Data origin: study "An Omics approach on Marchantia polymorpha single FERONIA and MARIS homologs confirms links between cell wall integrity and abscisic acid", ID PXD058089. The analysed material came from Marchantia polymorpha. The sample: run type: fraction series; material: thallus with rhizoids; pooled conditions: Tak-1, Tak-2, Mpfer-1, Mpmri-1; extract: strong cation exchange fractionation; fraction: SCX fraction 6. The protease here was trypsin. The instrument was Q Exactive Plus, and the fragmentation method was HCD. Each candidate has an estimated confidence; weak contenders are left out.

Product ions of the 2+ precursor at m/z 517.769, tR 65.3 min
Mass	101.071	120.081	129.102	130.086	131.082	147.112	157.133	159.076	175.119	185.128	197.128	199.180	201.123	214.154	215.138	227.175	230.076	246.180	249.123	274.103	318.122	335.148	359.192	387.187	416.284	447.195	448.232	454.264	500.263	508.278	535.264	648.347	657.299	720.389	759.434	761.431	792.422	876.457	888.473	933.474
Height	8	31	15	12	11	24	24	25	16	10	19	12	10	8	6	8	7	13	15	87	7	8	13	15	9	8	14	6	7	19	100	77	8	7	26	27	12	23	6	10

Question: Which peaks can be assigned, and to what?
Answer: 175.12 is y1, 335.15 is y2, 448.23 is y3, 535.26 is y4, 648.35 is y5, 761.43 is y6, 876.46 is y7, 933.47 is y8, 159.08 is b2, 274.10 is b3, 387.19 is b4, 318.12 is y2-NH3, 131.08 is a2, 359.19 is a4, 199.18 is int LL-CO, 201.12 is int LS, 227.18 is int LL

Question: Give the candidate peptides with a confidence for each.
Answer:
1. TGDLLSLC(cam)R: confident, 99%

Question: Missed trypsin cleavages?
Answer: Count: 0.

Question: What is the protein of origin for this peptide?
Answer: Uncharacterized protein (AXG93_1275s1310, A0A176VLE3), residues 428 to 436 (other genes whose proteins hold it: 1).